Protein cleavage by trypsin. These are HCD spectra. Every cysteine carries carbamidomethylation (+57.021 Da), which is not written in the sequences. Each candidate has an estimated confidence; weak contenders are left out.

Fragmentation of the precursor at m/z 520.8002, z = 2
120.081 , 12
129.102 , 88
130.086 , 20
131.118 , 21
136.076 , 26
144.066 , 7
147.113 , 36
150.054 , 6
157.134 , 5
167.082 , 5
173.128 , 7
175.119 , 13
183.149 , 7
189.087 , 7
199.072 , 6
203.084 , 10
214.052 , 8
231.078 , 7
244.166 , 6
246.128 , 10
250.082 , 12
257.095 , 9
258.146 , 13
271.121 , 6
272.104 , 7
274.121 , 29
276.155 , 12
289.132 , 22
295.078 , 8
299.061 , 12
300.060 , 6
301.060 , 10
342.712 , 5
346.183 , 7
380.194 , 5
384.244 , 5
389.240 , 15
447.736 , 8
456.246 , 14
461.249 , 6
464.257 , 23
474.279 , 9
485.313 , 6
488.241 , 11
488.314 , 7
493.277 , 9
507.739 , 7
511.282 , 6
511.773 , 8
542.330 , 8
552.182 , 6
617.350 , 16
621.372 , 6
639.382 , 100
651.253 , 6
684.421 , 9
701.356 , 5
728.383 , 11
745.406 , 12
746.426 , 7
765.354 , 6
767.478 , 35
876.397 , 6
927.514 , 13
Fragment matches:
y1-H2O	129.102
y1-NH3	130.086
y1	147.113
a2	246.128
b2	274.121
PGPQ internal	380.194
y7^2	384.244
y8^2	464.257
y4	485.313
PGPQL internal	493.277
y5	542.330
y6	639.382
y7	767.478
y8	927.514
Plausible peptides:
1. ICKPGPQLK [99%]
Chemical formula: C46H81N13O12S | Error: +1.0 ppm | Backbone bonds with an ion: 6 of 8 | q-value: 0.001